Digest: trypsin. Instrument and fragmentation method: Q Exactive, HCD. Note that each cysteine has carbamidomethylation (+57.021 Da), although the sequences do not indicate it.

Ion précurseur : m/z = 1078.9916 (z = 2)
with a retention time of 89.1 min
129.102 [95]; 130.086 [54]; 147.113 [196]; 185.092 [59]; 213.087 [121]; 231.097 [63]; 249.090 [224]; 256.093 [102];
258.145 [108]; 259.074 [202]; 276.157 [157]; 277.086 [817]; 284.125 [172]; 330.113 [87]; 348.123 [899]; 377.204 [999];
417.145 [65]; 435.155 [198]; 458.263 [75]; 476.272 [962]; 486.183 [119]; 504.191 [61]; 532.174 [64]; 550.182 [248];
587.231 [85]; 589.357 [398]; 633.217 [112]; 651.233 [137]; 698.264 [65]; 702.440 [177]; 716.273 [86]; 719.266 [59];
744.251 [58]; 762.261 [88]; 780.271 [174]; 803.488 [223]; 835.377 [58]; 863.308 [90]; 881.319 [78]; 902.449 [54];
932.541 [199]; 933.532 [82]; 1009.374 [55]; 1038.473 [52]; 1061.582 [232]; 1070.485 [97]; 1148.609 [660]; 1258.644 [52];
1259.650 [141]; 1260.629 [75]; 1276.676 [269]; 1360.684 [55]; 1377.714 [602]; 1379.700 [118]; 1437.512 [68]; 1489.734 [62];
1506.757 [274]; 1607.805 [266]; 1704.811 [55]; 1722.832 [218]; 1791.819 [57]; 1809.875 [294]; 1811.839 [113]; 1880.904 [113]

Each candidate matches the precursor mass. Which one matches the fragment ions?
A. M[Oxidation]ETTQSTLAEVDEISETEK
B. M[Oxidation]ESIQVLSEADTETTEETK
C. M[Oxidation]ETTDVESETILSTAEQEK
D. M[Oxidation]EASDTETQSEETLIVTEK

Choice D (M[Oxidation]EASDTETQSEETLIVTEK). A count of matched b and y ions gives 5 for A, 4 for B, 4 for C and 25 for D.

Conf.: 99%
Fragment annotation: {"129.102": "y1-H2O", "130.086": "y1-NH3", "147.113": "y1", "213.087": "b2-CH4SO", "231.097": "int TE", "249.090": "a2", "258.145": "y2-H2O", "259.074": "b2-H2O", "276.157": "y2", "277.086": "b2", "284.125": "b3-CH4SO", "330.113": "b3-H2O", "348.123": "b3", "377.204": "y3", "417.145": "b4-H2O", "435.155": "b4", "458.263": "y4-H2O", "476.272": "y4", "486.183": "b5-CH4SO", "532.174": "b5-H2O", "550.182": "b5", "587.231": "b6-CH4SO", "589.357": "y5", "633.217": "b6-H2O", "651.233": "b6", "702.440": "y6", "716.273": "b7-CH4SO", "762.261": "b7-H2O", "780.271": "b7", "803.488": "y7", "863.308": "b8-H2O", "881.319": "b8", "932.541": "y8", "1009.374": "b9", "1061.582": "y9", "1070.485": "precursor-NH3^2+", "1148.609": "y10", "1258.644": "y11-H2O", "1259.650": "y11-NH3", "1276.676": "y11", "1360.684": "y12-NH3", "1377.714": "y12", "1489.734": "y13-NH3", "1506.757": "y13", "1607.805": "y14", "1704.811": "y15-H2O", "1722.832": "y15", "1809.875": "y16", "1880.904": "y17"}